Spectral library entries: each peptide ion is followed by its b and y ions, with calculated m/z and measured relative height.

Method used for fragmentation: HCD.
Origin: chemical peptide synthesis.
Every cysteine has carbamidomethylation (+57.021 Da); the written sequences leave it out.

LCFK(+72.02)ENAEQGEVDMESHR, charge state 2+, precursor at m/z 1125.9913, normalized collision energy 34
1630.676:454 [y(14)]
1501.634:466 [y(13)]
1387.591:371 [y(12)]
1316.554:681 [y(11)]
1187.511:587 [y(10)]
1059.452:952 [y(9)]
1002.431:196 [y(8)]
873.388:394 [y(7)]
774.320:353 [y(6)]
659.293:1000 [y(5)]
528.253:216 [y(4)]
399.210:643 [y(3)]
312.178:274 [y(2)]
175.119:663 [y(1)]

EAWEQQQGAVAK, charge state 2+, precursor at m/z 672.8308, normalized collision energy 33
1144.575:226 [y(10)]
958.495:1000 [y(9)]
829.453:683 [y(8)]
772.326:15 [b(6)]
701.394:447 [y(7)]
644.267:23 [b(5)]
573.336:424 [y(6)]
572.791:71 [y(10)++]
516.209:123 [b(4)]
445.277:657 [y(5)]
415.230:19 [y(8)++]
388.255:176 [y(4)]
387.166:207 [b(3)]
317.218:353 [y(3)]
218.150:734 [y(2)]
201.087:183 [b(2)]
147.113:416 [y(1)]

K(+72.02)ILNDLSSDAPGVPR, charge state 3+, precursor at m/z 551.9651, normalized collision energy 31
1283.648:3 [b(12)]
1129.573:17 [b(10)]
1113.553:3 [y(11)]
1058.536:14 [b(9)]
998.527:5 [y(10)]
885.442:130 [y(9)]
856.477:19 [b(7)]
798.410:109 [y(8)]
769.445:85 [b(6)]
711.378:111 [y(7)]
656.361:374 [b(5)]
614.302:10 [y(12)++]
596.352:188 [y(6)]
565.290:35 [b(10)++]
557.280:14 [y(11)++]
541.334:66 [b(4)]
525.314:1000 [y(5)]
443.225:13 [y(9)++]
428.742:114 [b(7)++]
428.262:250 [y(4)]
427.292:54 [b(3)]
385.226:38 [b(6)++]
371.240:58 [y(3)]
356.193:10 [y(7)++]
314.207:185 [b(2)]
298.679:22 [y(6)++]
272.172:132 [y(2)]
263.161:420 [y(5)++]
186.124:12 [y(3)++]
175.119:136 [y(1)]

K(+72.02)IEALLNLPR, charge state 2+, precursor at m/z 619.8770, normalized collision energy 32
1038.631:123 [y(9)]
967.582:24 [b(8)]
925.547:1000 [y(8)]
796.504:243 [y(7)]
725.467:206 [y(6)]
627.371:50 [b(5)]
612.383:258 [y(5)]
514.287:89 [b(4)]
499.299:131 [y(4)]
484.295:6 [b(8)++]
463.277:18 [y(8)++]
443.250:120 [b(3)]
385.256:86 [y(3)]
314.207:193 [b(2)]
272.172:186 [y(2)]
175.119:118 [y(1)]

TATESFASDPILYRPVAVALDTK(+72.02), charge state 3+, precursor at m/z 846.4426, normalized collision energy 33
1830.001:64 [y(16)]
1742.969:53 [y(15)]
1218.636:95 [y(22)++]
1183.118:193 [y(21)++]
1132.594:211 [y(20)++]
1068.073:723 [y(19)++]
1024.557:523 [y(18)++]
985.556:112 [y(9)]
951.023:1000 [y(17)++]
915.504:926 [y(16)++]
871.988:391 [y(15)++]
619.330:31 [y(5)]
403.182:83 [b(4)]
274.140:324 [b(3)]
173.092:915 [b(2)]
110.071:204 [y(1)++]

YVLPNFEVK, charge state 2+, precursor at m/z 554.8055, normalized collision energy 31
962.498:2 [b(8)]
945.540:51 [y(8)]
846.472:611 [y(7)]
734.387:297 [b(6)]
733.388:1000 [y(6)]
636.335:129 [y(5)]
522.292:128 [y(4)]
423.740:101 [y(7)++]
376.223:82 [b(3)]
375.224:34 [y(3)]
367.198:301 [y(6)++]
263.139:995 [b(2)]
246.181:181 [y(2)]
147.113:196 [y(1)]

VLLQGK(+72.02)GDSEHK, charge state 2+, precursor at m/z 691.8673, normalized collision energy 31
1283.659:19 [y(11)]
1236.622:12 [b(11)]
1170.575:335 [y(10)]
1099.563:4 [b(10)]
1057.491:205 [y(9)]
970.520:2 [b(9)]
929.432:836 [y(8)]
883.488:9 [b(8)]
872.411:131 [y(7)]
768.461:4 [b(7)]
711.440:16 [b(6)]
672.295:351 [y(6)]
642.333:115 [y(11)++]
618.815:2 [b(11)++]
615.273:50 [y(5)]
585.791:293 [y(10)++]
529.249:121 [y(9)++]
511.324:16 [b(5)]
500.246:201 [y(4)]
465.220:38 [y(8)++]
454.302:54 [b(4)]
436.709:13 [y(7)++]
413.214:33 [y(3)]
326.244:186 [b(3)]
284.172:247 [y(2)]
213.160:1000 [b(2)]
147.113:112 [y(1)]

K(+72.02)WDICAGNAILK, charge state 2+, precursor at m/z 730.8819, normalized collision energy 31
1260.641:615 [y(11)]
1201.567:36 [b(10)]
686.420:206 [y(7)]
657.829:67 [b(11)++]
615.382:50 [y(6)]
615.314:185 [b(4)]
544.745:15 [b(9)++]
537.784:141 [y(10)++]
502.230:826 [b(3)]
444.318:229 [y(4)]
387.203:275 [b(2)]
260.197:475 [y(2)]
147.113:1000 [y(1)]

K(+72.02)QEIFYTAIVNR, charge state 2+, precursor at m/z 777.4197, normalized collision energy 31
1353.716:138 [y(11)]
1225.658:350 [y(10)]
1096.615:229 [y(9)]
983.531:679 [y(8)]
836.462:269 [y(7)]
718.377:40 [b(5)]
673.399:193 [y(6)]
572.352:229 [y(5)]
571.309:108 [b(4)]
501.314:141 [y(4)]
492.269:13 [y(8)++]
458.225:684 [b(3)]
388.230:104 [y(3)]
329.182:542 [b(2)]
289.162:81 [y(2)]
175.119:1000 [y(1)]

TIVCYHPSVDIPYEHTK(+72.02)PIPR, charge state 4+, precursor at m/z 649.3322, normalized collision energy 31
1309.690:84 [y(10)]
979.510:86 [y(16)++]
920.531:90 [y(7)]
910.981:220 [y(15)++]
862.454:56 [y(14)++]
807.403:184 [b(20)+++]
783.472:102 [y(6)]
769.404:68 [y(12)++]
737.358:65 [b(18)+++]
711.891:163 [y(11)++]
682.425:77 [y(5)]
655.349:339 [y(10)++]
653.343:59 [y(16)+++]
638.301:54 [b(16)+++]
607.656:29 [y(15)+++]
606.822:60 [y(9)++]
482.309:197 [y(4)]
460.769:169 [y(7)++]
314.207:37 [b(3)]
215.139:865 [b(2)]
175.119:1000 [y(1)]